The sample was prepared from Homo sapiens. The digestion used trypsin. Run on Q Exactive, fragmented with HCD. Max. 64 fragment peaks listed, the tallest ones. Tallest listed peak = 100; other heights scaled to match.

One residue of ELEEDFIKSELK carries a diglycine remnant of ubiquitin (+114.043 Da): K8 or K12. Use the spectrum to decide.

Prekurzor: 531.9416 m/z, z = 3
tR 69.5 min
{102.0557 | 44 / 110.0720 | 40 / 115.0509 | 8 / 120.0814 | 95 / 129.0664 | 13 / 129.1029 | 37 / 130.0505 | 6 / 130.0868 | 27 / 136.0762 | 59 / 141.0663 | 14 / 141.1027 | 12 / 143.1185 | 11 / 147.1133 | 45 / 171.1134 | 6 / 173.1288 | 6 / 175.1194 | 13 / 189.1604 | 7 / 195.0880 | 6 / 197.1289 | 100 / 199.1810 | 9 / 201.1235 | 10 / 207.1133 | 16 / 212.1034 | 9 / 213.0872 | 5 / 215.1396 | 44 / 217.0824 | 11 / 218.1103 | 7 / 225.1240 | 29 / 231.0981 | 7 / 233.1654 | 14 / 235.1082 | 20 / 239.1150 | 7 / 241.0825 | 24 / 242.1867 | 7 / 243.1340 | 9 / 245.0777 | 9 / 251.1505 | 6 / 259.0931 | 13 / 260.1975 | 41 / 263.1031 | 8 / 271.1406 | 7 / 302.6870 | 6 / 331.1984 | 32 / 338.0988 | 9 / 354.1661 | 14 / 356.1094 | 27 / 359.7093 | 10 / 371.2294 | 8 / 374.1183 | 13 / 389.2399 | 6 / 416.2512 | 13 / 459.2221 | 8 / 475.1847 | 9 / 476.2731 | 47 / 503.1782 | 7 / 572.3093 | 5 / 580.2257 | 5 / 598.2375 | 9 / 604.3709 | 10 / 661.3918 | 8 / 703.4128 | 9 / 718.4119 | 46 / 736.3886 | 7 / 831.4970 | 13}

Site assignment: K8 (ELEEDFIK[GG]SELK). On the basis of y1 at 147.1133, y2 at 260.1975 and y4 at 476.2731, the site that fits is K8, not K12.

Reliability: 0.99
Labelled peaks:
- a1, 102.0557
- imm(F), 120.0814
- y1-H2O, 129.1029
- y1-NH3, 130.0868
- y1, 147.1133
- a2, 215.1396
- internal SE, 217.0824
- b2-H2O, 225.1240
- internal EE-CO, 231.0981
- internal DF-CO, 235.1082
- internal EE-H2O, 241.0825
- y2-H2O, 242.1867
- b2, 243.1340
- internal ED, 245.0777
- internal EE, 259.0931
- y2, 260.1975
- internal DF, 263.1031
- b3-H2O, 354.1661
- internal EED-H2O, 356.1094
- y5^2+, 359.7093
- y3-H2O, 371.2294
- internal EED, 374.1183
- y3, 389.2399
- y6^2+, 416.2512
- internal K[GG]SE, 459.2221
- y4, 476.2731
- internal IK[GG]SE, 572.3093
- b5-H2O, 598.2375
- y5, 718.4119
- y6, 831.4970